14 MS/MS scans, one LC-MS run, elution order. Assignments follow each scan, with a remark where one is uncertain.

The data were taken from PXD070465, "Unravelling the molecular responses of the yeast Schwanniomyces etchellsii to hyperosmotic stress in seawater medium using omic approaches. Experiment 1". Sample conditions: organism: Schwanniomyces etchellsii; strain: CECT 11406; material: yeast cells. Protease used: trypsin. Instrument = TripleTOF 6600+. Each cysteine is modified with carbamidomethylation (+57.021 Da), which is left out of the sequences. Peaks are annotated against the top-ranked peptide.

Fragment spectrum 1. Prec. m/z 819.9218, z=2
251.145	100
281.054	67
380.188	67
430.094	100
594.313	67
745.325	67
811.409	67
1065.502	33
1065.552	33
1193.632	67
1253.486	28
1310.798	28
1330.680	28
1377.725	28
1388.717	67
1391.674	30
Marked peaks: y13 (1388.717); b3 (380.188); b5 (594.313); b10 (1065.502); b11 (1193.632); b13 (1377.725); precursor-NH3^2 (811.409)
Call: LHETIEGGEVKPSDK, very likely, 90%
Theoretical neutral mass: 1637.8261 Da
Backbone bonds with an ion: 6 of 14

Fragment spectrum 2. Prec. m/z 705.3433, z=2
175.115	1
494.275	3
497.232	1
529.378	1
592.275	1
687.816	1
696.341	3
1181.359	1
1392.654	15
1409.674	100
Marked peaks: y3 (494.275); y4-NH3 (592.275); b5-NH3 (497.232); precursor-H2O^2 (696.341); precursor (1409.674)
Call: QSLNASAEDRYR, toss-up, 60%

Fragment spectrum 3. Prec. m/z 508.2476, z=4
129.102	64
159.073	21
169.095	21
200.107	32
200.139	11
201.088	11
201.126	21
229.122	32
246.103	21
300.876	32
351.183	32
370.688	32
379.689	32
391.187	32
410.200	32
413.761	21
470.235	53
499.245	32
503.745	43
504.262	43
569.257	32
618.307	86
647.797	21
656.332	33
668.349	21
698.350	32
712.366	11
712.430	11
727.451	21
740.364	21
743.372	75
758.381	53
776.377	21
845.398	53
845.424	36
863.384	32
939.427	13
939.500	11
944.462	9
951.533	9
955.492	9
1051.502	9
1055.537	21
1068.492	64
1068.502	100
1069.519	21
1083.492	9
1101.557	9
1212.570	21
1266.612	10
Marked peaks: y3 (391.187); y4 (504.262); y6 (618.307); y8 (776.377); b5 (569.257); b6 (668.349); b9^2 (470.235); b10 (1068.492); y7-H2O^2 (351.183); y8-H2O (758.381); y8-H2O^2 (379.689); y9-H2O (845.398); y10-H2O (944.462); b13-NH3^2 (647.797); precursor-H2O^4 (503.745)
Call: TDKHSVEAAEVSGTGGIKED, very likely, 90%
Theoretical neutral mass: 2028.9600 Da
Backbone bonds with an ion: 8 of 19

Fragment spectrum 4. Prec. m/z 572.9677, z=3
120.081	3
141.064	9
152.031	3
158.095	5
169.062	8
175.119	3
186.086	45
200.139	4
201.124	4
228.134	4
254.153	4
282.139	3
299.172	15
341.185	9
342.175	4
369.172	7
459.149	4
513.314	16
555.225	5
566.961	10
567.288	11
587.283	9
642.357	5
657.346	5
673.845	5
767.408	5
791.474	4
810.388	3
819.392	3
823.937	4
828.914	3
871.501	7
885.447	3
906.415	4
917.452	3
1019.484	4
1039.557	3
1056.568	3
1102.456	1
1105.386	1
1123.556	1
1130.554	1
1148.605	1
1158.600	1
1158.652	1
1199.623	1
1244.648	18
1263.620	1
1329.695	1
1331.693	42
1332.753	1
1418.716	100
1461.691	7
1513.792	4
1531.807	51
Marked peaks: y1 (175.119); y4 (513.314); y5 (642.357); y7 (871.501); y9 (1056.568); y11 (1244.648); y12 (1331.693); y13 (1418.716); y14 (1531.807); b2 (186.086); b3 (299.172); y9-NH3 (1039.557); y12-H2O^2 (657.346); y14-H2O (1513.792); b2-NH3 (169.062); b4-NH3 (369.172); a2 (158.095); precursor-H2O^3 (566.961); precursor-NH3^3 (567.288); internal NL-CO (200.139); internal LS (201.124); internal NL (228.134)
Call: ANLSSSTNATKEPQLR, near certain, 99%
Theoretical neutral mass: 1715.8802 Da
Backbone bonds with an ion: 9 of 15

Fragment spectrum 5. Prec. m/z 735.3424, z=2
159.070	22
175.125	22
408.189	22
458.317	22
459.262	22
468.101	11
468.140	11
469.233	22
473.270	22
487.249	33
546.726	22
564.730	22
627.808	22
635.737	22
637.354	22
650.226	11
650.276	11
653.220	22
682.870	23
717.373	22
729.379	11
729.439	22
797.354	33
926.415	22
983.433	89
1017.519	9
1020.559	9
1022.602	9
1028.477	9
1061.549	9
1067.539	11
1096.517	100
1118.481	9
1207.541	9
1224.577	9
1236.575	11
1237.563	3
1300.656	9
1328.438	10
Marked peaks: y8 (926.415); y9 (983.433); y10 (1096.517); y11 (1224.577); b5 (487.249); y11-NH3 (1207.541)
Call: GTSQLGETETMTSK, very likely, 90%
Theoretical neutral mass: 1468.6715 Da
Backbone bonds with an ion: 4 of 13

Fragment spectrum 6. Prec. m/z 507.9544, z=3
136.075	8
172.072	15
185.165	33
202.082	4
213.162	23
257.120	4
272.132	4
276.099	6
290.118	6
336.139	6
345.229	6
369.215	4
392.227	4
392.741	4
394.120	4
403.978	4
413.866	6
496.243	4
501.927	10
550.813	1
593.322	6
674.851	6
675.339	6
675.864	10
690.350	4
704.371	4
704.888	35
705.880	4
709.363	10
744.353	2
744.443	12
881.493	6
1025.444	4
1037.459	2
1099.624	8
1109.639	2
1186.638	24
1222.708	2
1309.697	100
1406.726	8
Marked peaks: y3 (345.229); y7 (744.443); y8 (881.493); y12 (1309.697); y13^2 (704.888); b2 (213.162); a2 (185.165); internal SN (202.082)
Call: IVSNLNHSQALVAR, very likely, 90%
Theoretical neutral mass: 1520.8423 Da
Backbone bonds with an ion: 5 of 13

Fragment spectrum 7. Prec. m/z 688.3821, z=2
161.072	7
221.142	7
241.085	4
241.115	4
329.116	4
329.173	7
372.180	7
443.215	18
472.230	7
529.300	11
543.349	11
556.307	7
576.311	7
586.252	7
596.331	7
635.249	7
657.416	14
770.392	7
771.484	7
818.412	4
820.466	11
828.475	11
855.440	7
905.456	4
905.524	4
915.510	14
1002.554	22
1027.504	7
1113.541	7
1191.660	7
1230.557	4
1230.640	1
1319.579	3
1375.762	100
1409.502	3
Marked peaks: y5 (529.300); y6 (657.416); y7 (820.466); y10 (1191.660); y10^2 (596.331); b4 (443.215); b5 (556.307); internal IEE (372.180)
Call: AIEEIYKPISGR, very likely, 90%
Theoretical neutral mass: 1374.7507 Da
Backbone bonds with an ion: 5 of 11

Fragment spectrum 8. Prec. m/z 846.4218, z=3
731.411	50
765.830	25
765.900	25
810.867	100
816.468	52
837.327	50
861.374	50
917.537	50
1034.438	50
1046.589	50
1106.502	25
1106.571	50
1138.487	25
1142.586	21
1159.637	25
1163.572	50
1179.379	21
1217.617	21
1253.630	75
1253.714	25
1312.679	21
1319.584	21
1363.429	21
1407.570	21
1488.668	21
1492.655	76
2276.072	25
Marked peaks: y8 (816.468); y9 (917.537); y11 (1159.637); b13 (1492.655); b14^2 (810.867); b15^2 (861.374); y11-NH3 (1142.586); b21-H2O (2276.072)
Call: INVPEHESEQSQNQTSITITGPK, toss-up, 60%

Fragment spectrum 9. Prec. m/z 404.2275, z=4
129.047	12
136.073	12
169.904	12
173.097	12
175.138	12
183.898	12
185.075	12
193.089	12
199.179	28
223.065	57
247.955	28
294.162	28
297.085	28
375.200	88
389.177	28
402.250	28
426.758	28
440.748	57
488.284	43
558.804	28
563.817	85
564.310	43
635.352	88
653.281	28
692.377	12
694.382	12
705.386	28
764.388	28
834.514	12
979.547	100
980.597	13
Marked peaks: y3 (375.200); y4 (488.284); y5 (635.352); b7^2 (440.748); b7^3 (294.162); b8 (979.547); b9^2 (563.817); b6-NH3 (764.388)
Call: KFPDRHVVFLAER, very likely, 90%
Theoretical neutral mass: 1612.8838 Da
Backbone bonds with an ion: 4 of 12

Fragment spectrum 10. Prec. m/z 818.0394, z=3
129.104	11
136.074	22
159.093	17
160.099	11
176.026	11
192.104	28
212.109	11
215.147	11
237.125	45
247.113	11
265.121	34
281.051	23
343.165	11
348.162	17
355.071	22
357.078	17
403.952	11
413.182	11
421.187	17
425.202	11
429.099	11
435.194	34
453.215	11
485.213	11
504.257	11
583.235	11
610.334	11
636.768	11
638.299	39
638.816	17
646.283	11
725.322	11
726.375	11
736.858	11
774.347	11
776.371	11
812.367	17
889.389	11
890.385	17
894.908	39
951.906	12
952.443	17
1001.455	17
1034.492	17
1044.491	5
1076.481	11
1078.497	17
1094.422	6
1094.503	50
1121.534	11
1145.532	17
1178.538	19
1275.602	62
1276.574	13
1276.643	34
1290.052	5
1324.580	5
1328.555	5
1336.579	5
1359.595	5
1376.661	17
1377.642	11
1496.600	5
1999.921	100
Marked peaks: y9 (1034.492); y10 (1121.534); y11 (1178.538); y12 (1275.602); y12^2 (638.299); y13 (1376.661); y16^2 (894.908); y18 (1999.921); y20^2 (1094.503); b2 (265.121); b8 (890.385); b9 (1076.481); y1-H2O (129.104); y7-NH3 (889.389); y13-NH3 (1359.595); b2-H2O (247.113); b3-H2O (348.162); b4-H2O (435.194); b6-H2O (646.283); a2 (237.125); precursor-NH3^3 (812.367); internal TPGS (343.165); internal PEW (413.182); internal PNPEWT (725.322); imm(Y) (136.074); imm(W) (159.093)
Call: YTTSPNPEWTPGSGASNDEWKK, very likely, 90%
Theoretical neutral mass: 2451.0979 Da
Backbone bonds with an ion: 9 of 21

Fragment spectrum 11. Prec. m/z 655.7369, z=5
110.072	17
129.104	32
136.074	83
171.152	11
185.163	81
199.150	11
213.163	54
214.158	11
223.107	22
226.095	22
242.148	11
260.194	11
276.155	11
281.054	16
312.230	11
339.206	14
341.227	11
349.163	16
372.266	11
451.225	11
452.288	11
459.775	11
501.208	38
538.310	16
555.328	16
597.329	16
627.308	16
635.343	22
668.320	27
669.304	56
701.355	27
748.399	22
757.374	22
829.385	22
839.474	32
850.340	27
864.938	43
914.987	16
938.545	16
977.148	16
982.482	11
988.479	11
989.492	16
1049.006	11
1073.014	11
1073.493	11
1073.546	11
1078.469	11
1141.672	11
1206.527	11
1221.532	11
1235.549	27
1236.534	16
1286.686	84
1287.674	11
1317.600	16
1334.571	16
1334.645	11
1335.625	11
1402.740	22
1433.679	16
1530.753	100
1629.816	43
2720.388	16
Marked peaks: y2 (260.194); y5 (597.329); y7 (839.474); y8 (938.545); y11 (1286.686); y12^2 (701.355); y13 (1530.753); y14 (1629.816); y15^2 (864.938); y23 (2720.388); y25^3 (988.479); b2 (213.163); b3 (312.230); b10 (1206.527); y11-NH3^2 (635.343); y13-NH3^2 (757.374); b11-NH3 (1317.600); a2 (185.163); internal PNH (349.163); imm(H) (110.072); imm(Y) (136.074)
Call: VIVNEYDDEEKIVVVEDPNHVIEAEHLK, very likely, 90%
Theoretical neutral mass: 3273.6405 Da
Backbone bonds with an ion: 13 of 27

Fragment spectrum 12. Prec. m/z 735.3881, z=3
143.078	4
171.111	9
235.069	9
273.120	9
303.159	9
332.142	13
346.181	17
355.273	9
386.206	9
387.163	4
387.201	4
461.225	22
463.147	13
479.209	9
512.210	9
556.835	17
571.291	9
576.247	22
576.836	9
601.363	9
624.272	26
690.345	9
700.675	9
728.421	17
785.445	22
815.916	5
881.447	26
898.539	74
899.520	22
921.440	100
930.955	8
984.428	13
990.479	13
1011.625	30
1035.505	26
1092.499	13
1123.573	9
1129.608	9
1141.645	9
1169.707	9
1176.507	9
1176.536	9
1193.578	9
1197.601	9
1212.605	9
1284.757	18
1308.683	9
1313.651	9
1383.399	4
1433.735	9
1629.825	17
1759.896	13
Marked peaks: y5 (624.272); y8 (921.440); y8^2 (461.225); y9 (1035.505); y10 (1092.499); y11 (1193.578); y17^2 (881.447); b7 (728.421); b8 (785.445); b9 (898.539); b10 (1011.625); b11^2 (556.835); b12 (1169.707); y11-NH3 (1176.536); b12-NH3^2 (576.836); internal GI (171.111); internal TGN (273.120); internal ITGN (386.206)
Call: KVNTSVVGIITGNPTVDNYGR, very likely, 90%
Theoretical neutral mass: 2203.1597 Da
Backbone bonds with an ion: 9 of 20

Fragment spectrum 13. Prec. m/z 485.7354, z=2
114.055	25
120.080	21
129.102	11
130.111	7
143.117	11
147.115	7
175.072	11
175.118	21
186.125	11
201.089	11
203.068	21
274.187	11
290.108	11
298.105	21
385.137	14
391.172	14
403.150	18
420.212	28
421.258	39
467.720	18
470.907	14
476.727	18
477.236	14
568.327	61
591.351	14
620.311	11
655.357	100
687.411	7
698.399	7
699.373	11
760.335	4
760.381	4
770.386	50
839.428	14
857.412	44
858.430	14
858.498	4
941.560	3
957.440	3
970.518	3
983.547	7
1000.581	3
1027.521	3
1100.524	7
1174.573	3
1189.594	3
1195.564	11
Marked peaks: y1 (175.118); y2 (274.187); y3 (421.258); y4 (568.327); y5 (655.357); y6 (770.386); y7 (857.412); b1 (114.055); b2 (201.089); b4 (403.150); y7-H2O^2 (420.212); b3-H2O (298.105); b4-H2O (385.137); precursor-H2O^2 (476.727); internal SD-CO (175.072); internal SD (203.068); imm(F) (120.080)
Call: [Acetyl]-ASDSFFVR, near certain, 99%
Theoretical neutral mass: 969.4556 Da
Backbone bonds with an ion: 7 of 7

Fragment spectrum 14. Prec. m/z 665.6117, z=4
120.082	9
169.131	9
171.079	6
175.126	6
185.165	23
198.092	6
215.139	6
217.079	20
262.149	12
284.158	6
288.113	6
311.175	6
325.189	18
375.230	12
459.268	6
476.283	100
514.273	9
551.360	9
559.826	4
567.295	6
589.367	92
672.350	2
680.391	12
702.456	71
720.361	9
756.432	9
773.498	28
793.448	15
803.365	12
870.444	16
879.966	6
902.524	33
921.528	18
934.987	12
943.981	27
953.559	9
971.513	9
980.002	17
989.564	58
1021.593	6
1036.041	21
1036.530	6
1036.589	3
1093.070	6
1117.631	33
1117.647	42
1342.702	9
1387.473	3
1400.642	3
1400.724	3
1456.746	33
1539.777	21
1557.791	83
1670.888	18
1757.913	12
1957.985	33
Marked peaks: y2 (262.149); y3 (375.230); y4 (476.283); y5 (589.367); y6 (702.456); y7 (773.498); y8 (902.524); y9 (989.564); b13 (1342.702); b14 (1456.746); b15 (1557.791); b16 (1670.888); b17 (1757.913); b18^2 (943.981); b19 (1957.985); b20^2 (1036.041); b14-NH3^2 (720.361); b15-H2O (1539.777); b17-H2O^2 (870.444); b18-H2O^2 (934.987); internal TL (215.139)
Call: GLSGDKEDTRVALNTLSEALLTLSR, very likely, 90%
Theoretical neutral mass: 2658.4188 Da
Backbone bonds with an ion: 11 of 24